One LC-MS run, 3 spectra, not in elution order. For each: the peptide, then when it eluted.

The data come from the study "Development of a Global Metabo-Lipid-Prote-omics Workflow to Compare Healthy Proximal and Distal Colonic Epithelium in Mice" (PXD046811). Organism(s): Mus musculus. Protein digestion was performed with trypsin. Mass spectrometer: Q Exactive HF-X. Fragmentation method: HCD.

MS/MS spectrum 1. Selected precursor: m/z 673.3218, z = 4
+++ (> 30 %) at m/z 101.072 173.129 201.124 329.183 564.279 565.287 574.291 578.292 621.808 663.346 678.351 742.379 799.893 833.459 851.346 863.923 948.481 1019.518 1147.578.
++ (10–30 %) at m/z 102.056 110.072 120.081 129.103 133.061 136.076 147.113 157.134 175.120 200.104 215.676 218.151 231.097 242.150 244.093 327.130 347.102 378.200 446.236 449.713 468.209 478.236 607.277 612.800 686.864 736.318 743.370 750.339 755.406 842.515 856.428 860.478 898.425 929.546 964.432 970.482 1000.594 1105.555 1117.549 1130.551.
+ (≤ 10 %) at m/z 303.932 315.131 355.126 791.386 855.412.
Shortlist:
1) LRQLEDERN(+0.98)SLQDQLDEEMEAK (95%)
Fragment matches: 147.113: y1 +K; 218.151: y2 +A; 478.236: y4 +ME; 607.277: y5 +E; 736.318: y6 +E; 851.346: y7 +D; 964.432: y8 +L; 755.406: b6; 578.292: b9++ +ERN(+0.98); 621.808: b10++ +S; 678.351: b11++ +L; 742.379: b12++ +Q; 799.893: b13++ +D; 863.923: b14++ +Q; 129.103: y1-H2O; 201.124: y2-NH3; 329.183: y3-H2O; 612.800: b10-H2O++; 791.386: b13-NH3++; 855.412: b14-NH3++; 101.072: Q immonium; 102.056: E immonium
tR = 74.4 min

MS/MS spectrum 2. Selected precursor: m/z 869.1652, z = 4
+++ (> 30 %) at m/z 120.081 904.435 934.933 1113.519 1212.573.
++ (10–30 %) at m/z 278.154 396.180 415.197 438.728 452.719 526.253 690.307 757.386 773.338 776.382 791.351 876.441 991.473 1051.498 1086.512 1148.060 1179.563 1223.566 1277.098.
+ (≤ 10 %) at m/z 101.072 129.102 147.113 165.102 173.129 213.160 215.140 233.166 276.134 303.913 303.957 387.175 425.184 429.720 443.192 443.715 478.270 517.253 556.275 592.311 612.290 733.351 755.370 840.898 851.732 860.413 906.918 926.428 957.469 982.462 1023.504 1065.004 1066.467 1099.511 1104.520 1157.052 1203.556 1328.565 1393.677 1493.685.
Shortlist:
1) FRC(+57.02)PETLFQPS(-18.01)FIGMESAGIHETTYNSIMK (90%)
Fragment matches: 147.113: y1 +K; 278.154: y2 +M; 478.270: y4 +SI; 592.311: y5 +N; 755.370: y6 +Y; 957.469: y8 +TT; 1086.512: y9 +E; 1223.566: y10 +H; 612.290: y10++; 1393.677: y12 +GI; 776.382: y14++ +SA; 840.898: y15++ +E; 934.933: y17++ +GM; 991.473: y18++ +I; 1065.004: y19++ +F; 1099.511: y20++ +S(-18.01); 733.351: y20+++; 1148.060: y21++ +P; 690.307: b5; 791.351: b6 +T; 396.180: b6++; 904.435: b7 +L; 452.719: b7++; 1051.498: b8 +F; 526.253: b8++; 1179.563: b9 +Q; 129.102: y1-H2O; 926.428: y17-NH3++; 982.462: y18-H2O++; 1203.556: y22-NH3++; 1277.098: y23-NH3++; 773.338: b6-H2O; 387.175: b6-H2O++; 443.715: b7-H2O++; 517.253: b8-H2O++; 876.441: a7; 1023.504: a8; 215.140: int. TL; 276.134: int. FQ; 101.072: Q immonium; 120.081: F immonium
tR = 100.3 min

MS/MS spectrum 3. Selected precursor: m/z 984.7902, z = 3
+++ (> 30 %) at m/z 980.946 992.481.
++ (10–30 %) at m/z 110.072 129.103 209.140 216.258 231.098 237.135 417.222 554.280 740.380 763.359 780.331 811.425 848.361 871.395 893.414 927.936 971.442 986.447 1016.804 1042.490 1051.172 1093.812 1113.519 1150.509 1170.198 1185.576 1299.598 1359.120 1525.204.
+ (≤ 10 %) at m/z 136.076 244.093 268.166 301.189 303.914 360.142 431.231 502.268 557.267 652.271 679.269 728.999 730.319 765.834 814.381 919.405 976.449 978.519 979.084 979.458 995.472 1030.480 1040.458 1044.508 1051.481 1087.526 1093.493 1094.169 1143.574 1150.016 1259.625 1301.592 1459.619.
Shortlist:
1) HVN(+0.98)GQDQIVPGLYAC(+57.02)GEAAC(+57.02)ASVHGANR (90%)
2) HVNGQ(+0.98)DQIVPGLYAC(+57.02)GEAAC(+57.02)ASVHGANR (10%)
Fragment matches, assuming the first: 417.222: y4; 554.280: y5 +H; 740.380: y7 +SV; 811.425: y8 +A; 971.442: y9 +C(+57.02); 1042.490: y10 +A; 1113.519: y11 +A; 557.267: y11++; 1299.598: y13 +GE; 1459.619: y14 +C(+57.02); 730.319: y14++; 765.834: y15++ +A; 980.946: y19++; 1030.480: y20++ +V; 237.135: b2 +HV; 652.271: b6; 780.331: b7 +Q; 893.414: b8 +I; 992.481: b9 +V; 1150.509: b22++; 209.140: a2; 244.093: int. QD; 268.166: int. PGL; 431.231: int. PGLY; 502.268: int. PGLYA; 110.072: H immonium; 136.076: Y immonium
tR = 74.9 min